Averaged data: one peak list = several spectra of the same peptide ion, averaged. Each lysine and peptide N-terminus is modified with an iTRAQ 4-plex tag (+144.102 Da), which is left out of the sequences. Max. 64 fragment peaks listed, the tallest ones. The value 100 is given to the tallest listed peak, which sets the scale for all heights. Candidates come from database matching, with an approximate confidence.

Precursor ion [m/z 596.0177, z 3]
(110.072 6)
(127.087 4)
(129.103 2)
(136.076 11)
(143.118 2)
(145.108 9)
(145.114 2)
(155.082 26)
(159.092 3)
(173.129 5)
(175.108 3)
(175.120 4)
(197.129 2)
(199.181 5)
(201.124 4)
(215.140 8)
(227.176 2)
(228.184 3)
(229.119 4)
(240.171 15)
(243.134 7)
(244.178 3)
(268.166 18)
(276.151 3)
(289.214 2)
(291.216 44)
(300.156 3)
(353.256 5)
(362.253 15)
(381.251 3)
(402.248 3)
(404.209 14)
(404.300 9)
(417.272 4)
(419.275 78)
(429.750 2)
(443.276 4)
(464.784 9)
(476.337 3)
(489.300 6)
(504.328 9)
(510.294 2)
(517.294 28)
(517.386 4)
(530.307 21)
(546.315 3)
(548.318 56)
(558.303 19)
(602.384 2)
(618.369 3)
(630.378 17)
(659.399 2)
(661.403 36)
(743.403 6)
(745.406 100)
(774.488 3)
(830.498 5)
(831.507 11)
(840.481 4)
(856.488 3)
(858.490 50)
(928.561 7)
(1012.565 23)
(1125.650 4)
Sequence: MQLLDLPGIIEGAK
Estimated confidence: 99%
Matched intensity: 82%
Order taken from the database: none
Interpreted peaks:
(110.072 6) [none]
(127.087 4) [PG-CO internal]
(129.103 2) [none]
(136.076 11) [none]
(143.118 2) [none]
(145.108 9) [whole tag]
(145.114 2) [none]
(155.082 26) [PG internal]
(159.092 3) [none]
(173.129 5) [none]
(175.108 3) [none]
(175.120 4) [none]
(197.129 2) [none]
(199.181 5) [LL-CO internal]
(201.124 4) [LD-CO internal]
(215.140 8) [IE-CO internal]
(227.176 2) [LL internal]
(228.184 3) [none]
(229.119 4) [LD internal]
(240.171 15) [none]
(243.134 7) [IE internal]
(244.178 3) [none]
(268.166 18) [LPG internal]
(276.151 3) [b1]
(289.214 2) [none]
(291.216 44) [y1]
(300.156 3) [IEG internal]
(353.256 5) [none]
(362.253 15) [y2]
(381.251 3) [LPGI internal]
(402.248 3) [y3-NH3]
(404.209 14) [b2]
(404.300 9) [none]
(417.272 4) [none]
(419.275 78) [y3]
(429.750 2) [none]
(443.276 4) [none]
(464.784 9) [y8++]
(476.337 3) [none]
(489.300 6) [a3]
(504.328 9) [none]
(510.294 2) [PGIIE internal]
(517.294 28) [b3]
(517.386 4) [none]
(530.307 21) [y4-H2O]
(546.315 3) [none]
(548.318 56) [y4]
(558.303 19) [none]
(602.384 2) [a4]
(618.369 3) [none]
(630.378 17) [b4]
(659.399 2) [none]
(661.403 36) [y5]
(743.403 6) [none]
(745.406 100) [b5]
(774.488 3) [y6]
(830.498 5) [a6]
(831.507 11) [y7]
(840.481 4) [b6-H2O]
(856.488 3) [none]
(858.490 50) [b6]
(928.561 7) [y8]
(1012.565 23) [b8]
(1125.650 4) [b9]

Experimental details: Sample species: Plasmodium falciparum. The experiment used HCD for fragmentation.